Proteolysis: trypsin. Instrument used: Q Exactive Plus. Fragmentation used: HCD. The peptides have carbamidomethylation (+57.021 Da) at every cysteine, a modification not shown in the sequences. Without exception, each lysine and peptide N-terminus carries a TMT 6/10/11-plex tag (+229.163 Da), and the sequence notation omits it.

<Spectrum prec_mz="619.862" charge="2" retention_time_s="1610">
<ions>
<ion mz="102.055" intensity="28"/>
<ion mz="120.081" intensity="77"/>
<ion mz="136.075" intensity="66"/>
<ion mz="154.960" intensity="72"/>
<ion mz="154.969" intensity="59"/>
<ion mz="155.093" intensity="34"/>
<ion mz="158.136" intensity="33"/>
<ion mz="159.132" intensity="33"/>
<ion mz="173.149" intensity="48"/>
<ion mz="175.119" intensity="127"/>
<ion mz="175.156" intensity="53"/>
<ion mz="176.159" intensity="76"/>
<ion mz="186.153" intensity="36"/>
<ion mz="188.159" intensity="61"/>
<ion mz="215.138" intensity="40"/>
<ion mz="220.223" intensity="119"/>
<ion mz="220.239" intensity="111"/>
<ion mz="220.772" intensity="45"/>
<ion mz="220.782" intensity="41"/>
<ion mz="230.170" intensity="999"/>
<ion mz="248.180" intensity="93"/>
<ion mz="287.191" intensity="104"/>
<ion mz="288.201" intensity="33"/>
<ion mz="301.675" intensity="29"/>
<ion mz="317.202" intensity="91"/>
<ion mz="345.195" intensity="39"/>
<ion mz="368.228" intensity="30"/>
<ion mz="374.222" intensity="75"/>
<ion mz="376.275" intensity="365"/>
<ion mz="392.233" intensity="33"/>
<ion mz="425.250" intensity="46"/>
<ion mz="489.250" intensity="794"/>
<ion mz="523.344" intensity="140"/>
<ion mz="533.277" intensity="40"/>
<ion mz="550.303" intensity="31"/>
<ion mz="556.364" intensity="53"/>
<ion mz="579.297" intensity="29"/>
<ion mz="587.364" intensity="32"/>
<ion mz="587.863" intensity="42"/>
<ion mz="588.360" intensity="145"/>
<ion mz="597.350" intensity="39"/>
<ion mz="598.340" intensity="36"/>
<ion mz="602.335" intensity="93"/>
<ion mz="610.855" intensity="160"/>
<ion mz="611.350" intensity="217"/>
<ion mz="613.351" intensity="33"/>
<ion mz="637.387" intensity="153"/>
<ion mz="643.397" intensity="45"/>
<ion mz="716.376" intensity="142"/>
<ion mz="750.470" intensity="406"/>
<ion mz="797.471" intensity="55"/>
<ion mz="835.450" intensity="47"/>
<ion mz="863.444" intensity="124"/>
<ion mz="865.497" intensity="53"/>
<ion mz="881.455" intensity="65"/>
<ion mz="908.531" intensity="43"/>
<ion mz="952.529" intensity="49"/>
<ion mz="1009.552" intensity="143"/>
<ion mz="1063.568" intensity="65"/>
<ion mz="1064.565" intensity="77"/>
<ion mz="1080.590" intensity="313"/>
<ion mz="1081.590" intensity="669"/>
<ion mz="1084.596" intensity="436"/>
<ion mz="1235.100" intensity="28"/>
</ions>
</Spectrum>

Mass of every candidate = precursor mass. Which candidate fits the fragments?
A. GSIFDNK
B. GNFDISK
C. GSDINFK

C, namely GSDINFK. Matched b and y ions by option: 6 for A, 4 for B and 12 for C.

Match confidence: almost certain
Annotated peaks:
120.08 → imm(F)
230.17 → whole tag
287.19 → b1
374.22 → b2
376.28 → y1
489.25 → b3
523.34 → y2
602.34 → b4
610.86 → precursor-H2O²⁺
611.35 → precursor-NH3²⁺
637.39 → y3
716.38 → b5
750.47 → y4
835.45 → a6
863.44 → b6
865.50 → y5
952.53 → y6